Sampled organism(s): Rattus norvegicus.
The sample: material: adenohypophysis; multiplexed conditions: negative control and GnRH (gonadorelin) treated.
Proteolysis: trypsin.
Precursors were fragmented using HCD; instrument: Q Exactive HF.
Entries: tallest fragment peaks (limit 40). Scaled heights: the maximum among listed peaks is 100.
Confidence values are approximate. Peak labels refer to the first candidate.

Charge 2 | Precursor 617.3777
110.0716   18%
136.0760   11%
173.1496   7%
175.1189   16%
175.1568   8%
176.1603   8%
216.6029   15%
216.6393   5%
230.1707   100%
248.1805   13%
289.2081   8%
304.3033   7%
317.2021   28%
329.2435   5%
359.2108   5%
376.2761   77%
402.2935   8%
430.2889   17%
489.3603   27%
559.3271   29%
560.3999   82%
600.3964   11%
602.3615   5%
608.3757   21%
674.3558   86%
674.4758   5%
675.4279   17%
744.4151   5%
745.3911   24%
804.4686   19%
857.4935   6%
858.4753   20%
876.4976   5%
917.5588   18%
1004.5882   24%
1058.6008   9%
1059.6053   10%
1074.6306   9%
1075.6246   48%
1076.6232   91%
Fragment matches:
- tag ion, 230.1707
- a1, 289.2081
- b1, 317.2021
- y1, 376.2761
- a2, 402.2935
- b2, 430.2889
- y2, 489.3603
- b3, 559.3271
- y3, 560.3999
- parent-H2O++, 608.3757
- b4, 674.3558
- y4, 675.4279
- b5, 745.3911
- y5, 804.4686
- b6, 858.4753
- y6, 917.5588
Putative peptide: [TMT6plex]-SLEDALK[TMT6plex] [near certain]
Formula: C49[13C]8H98N10[15N]2O17
Calculated monoisotopic mass: 1232.7382 Da
Intensity explained: 63%
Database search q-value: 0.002
Order not shown by the fragments: none